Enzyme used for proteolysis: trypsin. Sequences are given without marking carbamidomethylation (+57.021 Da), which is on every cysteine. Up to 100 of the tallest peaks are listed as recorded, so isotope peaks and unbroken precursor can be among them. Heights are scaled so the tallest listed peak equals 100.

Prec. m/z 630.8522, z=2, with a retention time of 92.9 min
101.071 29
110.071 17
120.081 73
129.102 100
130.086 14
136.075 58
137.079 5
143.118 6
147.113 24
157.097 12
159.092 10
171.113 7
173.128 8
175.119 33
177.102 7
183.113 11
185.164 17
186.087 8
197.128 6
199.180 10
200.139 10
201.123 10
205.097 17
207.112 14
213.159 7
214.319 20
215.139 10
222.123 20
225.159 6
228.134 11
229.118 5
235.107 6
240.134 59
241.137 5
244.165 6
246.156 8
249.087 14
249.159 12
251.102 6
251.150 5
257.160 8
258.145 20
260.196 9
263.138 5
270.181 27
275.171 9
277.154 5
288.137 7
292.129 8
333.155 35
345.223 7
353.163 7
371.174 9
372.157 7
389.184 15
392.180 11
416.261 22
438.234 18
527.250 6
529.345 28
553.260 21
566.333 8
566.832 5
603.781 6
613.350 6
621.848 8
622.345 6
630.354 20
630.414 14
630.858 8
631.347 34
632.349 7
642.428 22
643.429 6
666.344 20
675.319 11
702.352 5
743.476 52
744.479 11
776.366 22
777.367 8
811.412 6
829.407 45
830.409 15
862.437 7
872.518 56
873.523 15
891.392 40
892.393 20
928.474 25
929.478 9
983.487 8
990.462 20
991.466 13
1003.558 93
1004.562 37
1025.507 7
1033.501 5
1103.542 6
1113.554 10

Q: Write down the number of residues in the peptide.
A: Length: 11 residues.

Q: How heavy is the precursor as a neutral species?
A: M = (m/z − 1.00728) × 2 = 1259.690 Da.

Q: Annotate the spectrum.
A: 175.12 = y1, 240.13 = b2-H2O, 241.14 = b2-H2O 13C, 246.16 = y2, 258.15 = b2, 345.22 = y3, 371.17 = b3-H2O, 372.16 = b3-NH3, 389.18 = b3, 416.26 = y4, 529.35 = y5, 566.33 = y10++, 566.83 = y10++ 13C, 621.85 = precursor-H2O++, 622.35 = precursor-H2O++ 13C, 642.43 = y6, 643.43 = y6 13C, 743.48 = y7, 744.48 = y7 13C, 872.52 = y8, 873.52 = y8 13C, 1003.56 = y9, 1004.56 = y9 13C

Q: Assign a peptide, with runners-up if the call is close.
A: EKMETLLAVAR [secure]